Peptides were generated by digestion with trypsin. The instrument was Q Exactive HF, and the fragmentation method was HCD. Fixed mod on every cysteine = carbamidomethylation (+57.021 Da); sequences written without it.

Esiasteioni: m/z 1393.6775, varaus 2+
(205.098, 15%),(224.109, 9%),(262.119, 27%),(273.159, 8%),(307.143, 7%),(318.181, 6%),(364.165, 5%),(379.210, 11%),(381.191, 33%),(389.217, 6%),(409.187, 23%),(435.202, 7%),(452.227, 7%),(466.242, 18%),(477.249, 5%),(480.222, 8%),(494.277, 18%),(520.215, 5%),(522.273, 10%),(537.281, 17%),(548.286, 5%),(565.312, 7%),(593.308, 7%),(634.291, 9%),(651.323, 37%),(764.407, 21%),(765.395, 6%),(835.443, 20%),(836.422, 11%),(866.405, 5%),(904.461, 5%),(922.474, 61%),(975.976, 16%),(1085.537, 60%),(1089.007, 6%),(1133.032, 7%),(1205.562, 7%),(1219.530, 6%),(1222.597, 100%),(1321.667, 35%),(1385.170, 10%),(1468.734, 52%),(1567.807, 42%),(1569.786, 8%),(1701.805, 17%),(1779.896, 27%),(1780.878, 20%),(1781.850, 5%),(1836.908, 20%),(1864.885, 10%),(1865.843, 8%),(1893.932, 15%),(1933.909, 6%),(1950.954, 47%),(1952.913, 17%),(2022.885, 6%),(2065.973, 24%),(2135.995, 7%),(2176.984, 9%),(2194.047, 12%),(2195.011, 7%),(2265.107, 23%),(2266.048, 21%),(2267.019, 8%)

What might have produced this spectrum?
GFGFIAQDGGGPDVFVHYSAINASGFR
Assignment confidence: 99%

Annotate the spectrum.
205.098 -> b(2); 262.119 -> b(3); 318.181 -> int. GFI; 379.210 -> y(3); 381.191 -> a(4); 389.217 -> int. GFIA; 409.187 -> b(4); 466.242 -> y(4); 494.277 -> a(5); 522.273 -> b(5); 537.281 -> y(5); 565.312 -> a(6); 593.308 -> b(6); 634.291 -> y(6)-NH3; 651.323 -> y(6); 764.407 -> y(7); 835.443 -> y(8); 904.461 -> y(9)-H2O; 922.474 -> y(9); 975.976 -> y(19)++; 1085.537 -> y(10); 1089.007 -> y(21)-NH3++; 1133.032 -> y(22)++; 1205.562 -> y(11)-NH3; 1219.530 -> b(13); 1222.597 -> y(11); 1321.667 -> y(12); 1385.170 -> precursor-NH3++; 1468.734 -> y(13); 1567.807 -> y(14); 1701.805 -> b(17); 1779.896 -> y(16); 1836.908 -> y(17); 1864.885 -> b(18); 1893.932 -> y(18); 1933.909 -> b(19)-H2O; 1950.954 -> y(19); 2065.973 -> y(20); 2176.984 -> y(21)-NH3; 2194.047 -> y(21)

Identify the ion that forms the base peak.
m/z 1222.597 corresponds to y(11), i.e. the last 11 residues (HYSAINASGFR), charge 1+.

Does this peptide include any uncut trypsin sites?
The peptide contains none.